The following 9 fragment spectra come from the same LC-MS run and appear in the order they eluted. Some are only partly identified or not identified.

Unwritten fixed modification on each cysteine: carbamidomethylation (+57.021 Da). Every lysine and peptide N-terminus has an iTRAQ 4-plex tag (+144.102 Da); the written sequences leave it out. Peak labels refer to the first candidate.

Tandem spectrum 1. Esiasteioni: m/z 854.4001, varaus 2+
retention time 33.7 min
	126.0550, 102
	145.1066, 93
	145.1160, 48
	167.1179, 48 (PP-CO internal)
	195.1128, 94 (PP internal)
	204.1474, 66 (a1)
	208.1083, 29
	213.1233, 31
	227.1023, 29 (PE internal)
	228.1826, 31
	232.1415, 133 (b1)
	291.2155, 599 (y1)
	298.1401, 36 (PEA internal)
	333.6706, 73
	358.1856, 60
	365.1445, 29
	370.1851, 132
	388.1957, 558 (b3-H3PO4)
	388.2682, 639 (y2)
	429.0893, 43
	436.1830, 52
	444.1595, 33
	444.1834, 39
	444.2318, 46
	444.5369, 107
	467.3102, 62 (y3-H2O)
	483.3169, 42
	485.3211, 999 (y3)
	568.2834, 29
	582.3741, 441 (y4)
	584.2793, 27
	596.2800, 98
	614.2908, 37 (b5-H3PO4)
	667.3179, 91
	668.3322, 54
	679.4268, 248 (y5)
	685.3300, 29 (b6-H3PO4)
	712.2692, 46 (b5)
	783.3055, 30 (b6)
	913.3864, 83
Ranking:
1. SSS(+79.97)PEAMDPPPPK: highly likely
2. SS(+79.97)SPEAMDPPPPK: less likely
The peaks do not settle the modification site.
Calculated mass: 1706.7830 Da | Taxon: Homo sapiens

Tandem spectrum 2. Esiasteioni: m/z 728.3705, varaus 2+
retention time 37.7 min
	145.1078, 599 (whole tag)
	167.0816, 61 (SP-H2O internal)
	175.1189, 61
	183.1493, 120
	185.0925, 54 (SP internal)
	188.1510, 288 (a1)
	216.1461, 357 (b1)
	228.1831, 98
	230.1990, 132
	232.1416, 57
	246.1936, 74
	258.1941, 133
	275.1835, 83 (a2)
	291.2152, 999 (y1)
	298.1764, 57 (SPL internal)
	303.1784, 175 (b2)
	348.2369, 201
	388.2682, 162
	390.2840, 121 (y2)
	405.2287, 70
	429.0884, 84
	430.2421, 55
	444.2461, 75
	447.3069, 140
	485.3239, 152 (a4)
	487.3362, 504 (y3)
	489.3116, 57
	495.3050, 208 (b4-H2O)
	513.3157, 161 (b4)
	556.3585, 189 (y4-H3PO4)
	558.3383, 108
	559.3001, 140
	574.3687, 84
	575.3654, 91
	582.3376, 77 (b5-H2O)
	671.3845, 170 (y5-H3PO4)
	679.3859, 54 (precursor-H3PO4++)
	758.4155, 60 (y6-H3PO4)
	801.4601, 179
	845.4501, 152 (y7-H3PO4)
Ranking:
1. ASPLSSDS(+79.97)PVK: more likely than not
2. ASPLSS(+79.97)DSPVK: less likely
3. ASPLS(+79.97)SDSPVK: less likely
The peaks do not settle the modification site.
Taxon: Homo sapiens

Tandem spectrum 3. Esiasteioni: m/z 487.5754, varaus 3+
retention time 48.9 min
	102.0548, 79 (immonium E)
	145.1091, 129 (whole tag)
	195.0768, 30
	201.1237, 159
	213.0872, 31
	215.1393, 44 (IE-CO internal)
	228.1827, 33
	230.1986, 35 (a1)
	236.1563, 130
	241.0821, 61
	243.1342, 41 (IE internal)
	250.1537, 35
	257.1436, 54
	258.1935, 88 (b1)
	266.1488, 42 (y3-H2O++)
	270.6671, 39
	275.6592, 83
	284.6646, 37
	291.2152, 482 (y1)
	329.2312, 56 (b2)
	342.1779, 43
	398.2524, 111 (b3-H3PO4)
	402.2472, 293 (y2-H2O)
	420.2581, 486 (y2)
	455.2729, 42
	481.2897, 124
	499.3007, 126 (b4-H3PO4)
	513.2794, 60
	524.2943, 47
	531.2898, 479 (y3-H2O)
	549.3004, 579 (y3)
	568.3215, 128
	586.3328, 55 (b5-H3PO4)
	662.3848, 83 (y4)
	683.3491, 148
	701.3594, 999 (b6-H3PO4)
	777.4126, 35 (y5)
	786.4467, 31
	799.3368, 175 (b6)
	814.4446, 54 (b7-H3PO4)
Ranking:
1. LAS(+79.97)TSDIEEK: highly likely
2. LAST(+79.97)SDIEEK: less likely
The peaks do not settle the modification site.
Calculated mass: 1459.7051 Da | Taxon: Homo sapiens

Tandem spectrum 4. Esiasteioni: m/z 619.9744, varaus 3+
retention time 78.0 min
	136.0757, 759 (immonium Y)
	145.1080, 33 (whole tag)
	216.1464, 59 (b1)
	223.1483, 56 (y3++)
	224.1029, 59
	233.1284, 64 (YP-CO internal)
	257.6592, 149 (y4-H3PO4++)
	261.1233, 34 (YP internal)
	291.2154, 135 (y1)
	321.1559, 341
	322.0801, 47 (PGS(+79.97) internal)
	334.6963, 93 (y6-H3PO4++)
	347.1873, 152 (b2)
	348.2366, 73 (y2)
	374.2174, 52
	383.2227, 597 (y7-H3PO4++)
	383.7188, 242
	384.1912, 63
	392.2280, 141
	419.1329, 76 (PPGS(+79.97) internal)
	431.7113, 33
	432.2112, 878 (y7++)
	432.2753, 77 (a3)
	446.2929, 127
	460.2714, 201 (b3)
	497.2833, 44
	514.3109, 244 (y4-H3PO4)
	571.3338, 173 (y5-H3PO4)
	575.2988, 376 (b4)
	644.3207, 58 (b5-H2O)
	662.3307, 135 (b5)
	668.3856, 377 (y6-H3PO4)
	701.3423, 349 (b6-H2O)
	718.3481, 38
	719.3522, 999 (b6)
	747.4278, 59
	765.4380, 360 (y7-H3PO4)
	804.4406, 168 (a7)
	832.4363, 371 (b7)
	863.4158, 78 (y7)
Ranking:
1. AMLDSGIYPPGS(+79.97)PGK: almost certain
Calculated mass: 1856.8987 Da | Taxon: Homo sapiens

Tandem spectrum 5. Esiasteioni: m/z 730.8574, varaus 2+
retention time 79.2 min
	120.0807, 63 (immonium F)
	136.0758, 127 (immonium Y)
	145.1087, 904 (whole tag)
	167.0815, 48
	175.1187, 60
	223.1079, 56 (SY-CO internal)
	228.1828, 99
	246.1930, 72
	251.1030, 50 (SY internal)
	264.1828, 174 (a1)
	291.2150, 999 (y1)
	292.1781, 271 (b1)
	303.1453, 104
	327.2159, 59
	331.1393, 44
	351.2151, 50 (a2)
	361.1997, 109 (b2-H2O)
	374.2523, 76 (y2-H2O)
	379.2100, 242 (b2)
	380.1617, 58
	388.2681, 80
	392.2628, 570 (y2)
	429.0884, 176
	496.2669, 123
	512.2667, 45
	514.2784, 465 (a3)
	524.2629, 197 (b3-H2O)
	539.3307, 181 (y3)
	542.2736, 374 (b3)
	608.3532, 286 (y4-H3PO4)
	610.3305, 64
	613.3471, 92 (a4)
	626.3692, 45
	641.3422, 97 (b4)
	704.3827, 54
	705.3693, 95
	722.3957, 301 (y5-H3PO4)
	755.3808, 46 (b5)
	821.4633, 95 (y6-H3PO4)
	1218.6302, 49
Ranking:
1. FSYVNS(+79.97)FTK: almost certain
Calculated mass: 1459.6992 Da | Taxon: Homo sapiens

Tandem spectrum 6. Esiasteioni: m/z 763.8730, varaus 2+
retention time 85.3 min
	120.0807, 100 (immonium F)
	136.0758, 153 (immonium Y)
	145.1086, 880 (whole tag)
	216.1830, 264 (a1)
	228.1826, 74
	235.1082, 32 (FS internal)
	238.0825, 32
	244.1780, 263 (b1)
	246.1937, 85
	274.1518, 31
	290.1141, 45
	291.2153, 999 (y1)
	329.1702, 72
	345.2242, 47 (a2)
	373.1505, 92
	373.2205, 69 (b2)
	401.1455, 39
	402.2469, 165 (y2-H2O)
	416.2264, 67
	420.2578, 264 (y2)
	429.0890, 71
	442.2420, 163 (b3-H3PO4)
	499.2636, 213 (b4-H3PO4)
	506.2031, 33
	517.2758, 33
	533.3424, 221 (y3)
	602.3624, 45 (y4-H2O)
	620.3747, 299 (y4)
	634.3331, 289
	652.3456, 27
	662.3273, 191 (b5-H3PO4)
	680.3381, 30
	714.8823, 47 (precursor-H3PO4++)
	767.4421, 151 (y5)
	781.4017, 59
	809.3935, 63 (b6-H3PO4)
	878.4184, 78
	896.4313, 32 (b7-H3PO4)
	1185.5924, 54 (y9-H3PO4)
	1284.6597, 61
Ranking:
1. VES(+79.97)GYFSLEK: almost certain
Calculated mass: 1525.7309 Da | Taxon: Homo sapiens

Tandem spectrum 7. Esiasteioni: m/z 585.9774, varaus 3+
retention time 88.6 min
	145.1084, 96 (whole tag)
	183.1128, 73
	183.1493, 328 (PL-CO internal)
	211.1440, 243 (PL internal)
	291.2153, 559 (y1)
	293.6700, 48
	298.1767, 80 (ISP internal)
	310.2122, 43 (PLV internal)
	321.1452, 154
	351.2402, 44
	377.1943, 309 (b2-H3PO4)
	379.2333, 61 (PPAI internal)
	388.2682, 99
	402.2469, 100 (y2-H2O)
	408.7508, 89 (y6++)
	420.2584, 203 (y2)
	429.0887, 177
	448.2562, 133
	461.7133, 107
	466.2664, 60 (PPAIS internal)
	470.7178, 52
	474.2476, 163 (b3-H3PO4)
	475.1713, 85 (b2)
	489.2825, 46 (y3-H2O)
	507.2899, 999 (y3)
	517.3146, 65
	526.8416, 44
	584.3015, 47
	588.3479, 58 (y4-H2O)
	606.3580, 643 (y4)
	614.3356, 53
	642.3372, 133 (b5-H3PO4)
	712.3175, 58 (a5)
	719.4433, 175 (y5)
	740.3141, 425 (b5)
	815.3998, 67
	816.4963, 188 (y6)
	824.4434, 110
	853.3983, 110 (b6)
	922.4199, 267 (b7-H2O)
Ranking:
1. YS(+79.97)PPAISPLVSEK: almost certain
Calculated mass: 1754.9099 Da | Taxon: Homo sapiens

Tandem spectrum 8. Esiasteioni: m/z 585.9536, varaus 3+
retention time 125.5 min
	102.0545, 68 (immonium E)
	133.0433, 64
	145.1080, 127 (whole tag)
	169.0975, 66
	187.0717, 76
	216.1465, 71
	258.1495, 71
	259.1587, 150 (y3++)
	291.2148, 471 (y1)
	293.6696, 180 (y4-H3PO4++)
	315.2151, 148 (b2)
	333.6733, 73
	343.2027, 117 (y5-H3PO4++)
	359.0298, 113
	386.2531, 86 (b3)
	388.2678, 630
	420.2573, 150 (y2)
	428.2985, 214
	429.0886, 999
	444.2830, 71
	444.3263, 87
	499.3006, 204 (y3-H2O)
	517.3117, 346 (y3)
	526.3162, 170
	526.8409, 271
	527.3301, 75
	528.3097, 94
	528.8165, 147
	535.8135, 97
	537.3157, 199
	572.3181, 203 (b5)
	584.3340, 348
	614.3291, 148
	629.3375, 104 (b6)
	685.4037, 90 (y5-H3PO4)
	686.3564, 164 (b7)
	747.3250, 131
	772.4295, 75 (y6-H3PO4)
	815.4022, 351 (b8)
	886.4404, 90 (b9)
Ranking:
1. LGAGEGGEASVS(+79.97)PEK: almost certain
Calculated mass: 1754.8331 Da | Taxon: Homo sapiens

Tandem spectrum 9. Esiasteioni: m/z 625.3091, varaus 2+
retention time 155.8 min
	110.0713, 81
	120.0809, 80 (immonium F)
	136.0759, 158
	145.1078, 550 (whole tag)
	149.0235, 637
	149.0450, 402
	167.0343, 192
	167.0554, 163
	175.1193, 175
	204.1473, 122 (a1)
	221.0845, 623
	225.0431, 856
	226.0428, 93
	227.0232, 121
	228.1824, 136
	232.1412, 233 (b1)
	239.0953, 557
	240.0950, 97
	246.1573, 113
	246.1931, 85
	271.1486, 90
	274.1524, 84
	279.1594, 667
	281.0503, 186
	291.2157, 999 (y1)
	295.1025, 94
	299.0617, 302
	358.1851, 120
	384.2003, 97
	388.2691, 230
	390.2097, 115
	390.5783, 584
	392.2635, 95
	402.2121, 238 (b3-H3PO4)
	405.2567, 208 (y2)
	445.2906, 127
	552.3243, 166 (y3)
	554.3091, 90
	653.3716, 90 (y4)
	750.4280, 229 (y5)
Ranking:
1. STS(+79.97)PTFNK: more likely than not
2. ST(+79.97)SPTFNK: less likely
The peaks do not settle the modification site.
Taxon: Homo sapiens

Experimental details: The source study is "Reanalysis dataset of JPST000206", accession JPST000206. Sample species: Homo sapiens. Quantitative phosphoproteomics comparing a metastatic clone of the colorectal cancer cell line HCT116 with its non-metastatic parent clone. Experimental condition: strain: HCT116; material: cells; extract: IMAC phosphopeptide enrichment; itraq mix: metastatic clone (116, 117) and non-metastatic parent clone (114, 115). Cleaved with trypsin. MS/MS acquired on LTQ Orbitrap Velos.